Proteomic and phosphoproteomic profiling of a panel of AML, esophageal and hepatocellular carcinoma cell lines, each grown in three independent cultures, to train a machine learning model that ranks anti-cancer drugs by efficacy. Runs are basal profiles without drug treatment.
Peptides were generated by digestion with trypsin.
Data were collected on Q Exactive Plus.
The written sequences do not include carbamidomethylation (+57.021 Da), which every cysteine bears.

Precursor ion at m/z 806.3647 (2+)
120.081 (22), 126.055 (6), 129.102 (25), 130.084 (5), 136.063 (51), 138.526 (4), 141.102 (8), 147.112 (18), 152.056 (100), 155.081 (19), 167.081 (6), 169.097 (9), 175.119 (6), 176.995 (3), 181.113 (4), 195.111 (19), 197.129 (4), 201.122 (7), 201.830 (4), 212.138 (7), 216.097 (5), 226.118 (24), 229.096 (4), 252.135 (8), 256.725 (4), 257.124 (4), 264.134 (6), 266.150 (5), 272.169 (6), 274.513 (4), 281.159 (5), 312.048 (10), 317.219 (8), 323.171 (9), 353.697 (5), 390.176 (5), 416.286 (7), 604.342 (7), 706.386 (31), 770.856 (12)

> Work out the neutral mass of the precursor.
By the relation M = (m/z − 1.00728) × 2, M is 1610.715 Da.

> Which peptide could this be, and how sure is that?
APGMNS(ph)LEQGMVGLK (0.99)

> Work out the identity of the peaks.
129.102: y1-18; 130.084: y1-17; 141.102: a2; 147.112: y1; 169.097: b2; 226.118: b3; 317.219: y3; 416.286: y4; 604.342: y6

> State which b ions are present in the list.
b2 and b3.

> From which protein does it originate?
YTH domain-containing family protein 1 (YTHDF1, Q9BYJ9), residues 177 to 191.

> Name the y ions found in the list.
y1, y3, y4 and y6.